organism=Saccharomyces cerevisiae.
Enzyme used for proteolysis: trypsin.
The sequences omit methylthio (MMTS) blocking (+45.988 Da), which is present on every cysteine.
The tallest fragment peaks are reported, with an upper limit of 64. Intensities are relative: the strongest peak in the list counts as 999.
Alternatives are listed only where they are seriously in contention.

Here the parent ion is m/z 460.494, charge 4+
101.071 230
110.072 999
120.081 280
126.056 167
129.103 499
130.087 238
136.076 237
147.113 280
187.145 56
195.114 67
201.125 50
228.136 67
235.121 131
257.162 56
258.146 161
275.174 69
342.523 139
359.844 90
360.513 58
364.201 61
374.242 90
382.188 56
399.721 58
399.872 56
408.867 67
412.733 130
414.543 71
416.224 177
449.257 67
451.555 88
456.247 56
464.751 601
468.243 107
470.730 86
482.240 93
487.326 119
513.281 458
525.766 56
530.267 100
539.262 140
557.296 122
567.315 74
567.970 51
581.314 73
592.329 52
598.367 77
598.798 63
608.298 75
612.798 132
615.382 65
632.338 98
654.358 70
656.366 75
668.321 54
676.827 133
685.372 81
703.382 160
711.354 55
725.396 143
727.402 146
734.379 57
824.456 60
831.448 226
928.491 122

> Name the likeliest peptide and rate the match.
HPFHLHGHNFQIVQK
Assignment confidence: confident, 99%

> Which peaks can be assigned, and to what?
110.072 -> imm(H), 129.103 -> y1-H2O, 120.081 -> imm(F), 147.113 -> y1, 130.087 -> y1-NH3, 101.071 -> imm(Q), 258.146 -> y2-NH3, 539.262 -> b9++, 676.827 -> b11++, 612.798 -> b10++, 235.121 -> b2, 487.326 -> y4, 632.338 -> b5, 482.240 -> b8++, 359.844 -> b9+++, 374.242 -> y3, 451.555 -> b11+++, 275.174 -> y2, 228.136 -> int VQ, 408.867 -> b10+++, 615.382 -> y5, 257.162 -> y2-H2O, 382.188 -> b3, 668.321 -> b11-NH3++, 567.970 -> y14+++